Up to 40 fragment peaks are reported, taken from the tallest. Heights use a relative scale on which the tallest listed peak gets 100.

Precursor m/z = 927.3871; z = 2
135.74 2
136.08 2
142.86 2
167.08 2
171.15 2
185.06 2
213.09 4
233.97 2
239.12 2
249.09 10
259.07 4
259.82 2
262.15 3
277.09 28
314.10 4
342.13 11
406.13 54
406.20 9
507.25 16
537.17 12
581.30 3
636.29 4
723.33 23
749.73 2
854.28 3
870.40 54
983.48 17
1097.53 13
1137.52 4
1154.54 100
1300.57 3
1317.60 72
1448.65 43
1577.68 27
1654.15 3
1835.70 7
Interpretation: M[+15.9949]EEMYGNIFSETGSSR
Confidence in the match: secure
Also possible: none
Elemental formula: C76H116N20O30S2
Share of listed intensity explained: 94%
Peaks accounted for: 1154.54 is y11, 1317.60 is y12, 870.40 is y8, 406.13 is b3, 1448.65 is y13, 277.09 is b2, 1577.68 is y14, 723.33 is y7, 983.48 is y9, 507.25 is y5, 1097.53 is y10, 537.17 is b4, 342.13 is b3-CH4SO, 249.09 is a2, 406.20 is y4, 213.09 is b2-CH4SO, 259.07 is b2-H2O, 1137.52 is y11-NH3, 636.29 is y6, 1300.57 is y12-NH3, 854.28 is b7-NH3, 262.15 is y2, 136.08 is immonium Y

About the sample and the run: The study covers Spodoptera frugiperda and Trichoplusia ni. Experimental condition: strain: High Five; material: cells; extract: tryptic peptides, high pH reversed-phase prefractionated; method: MaxQuant Andromeda peak list, HCD FTMS. Protein digestion was performed with trypsin. Charge deconvolution was applied to those fragments whose charge was readable.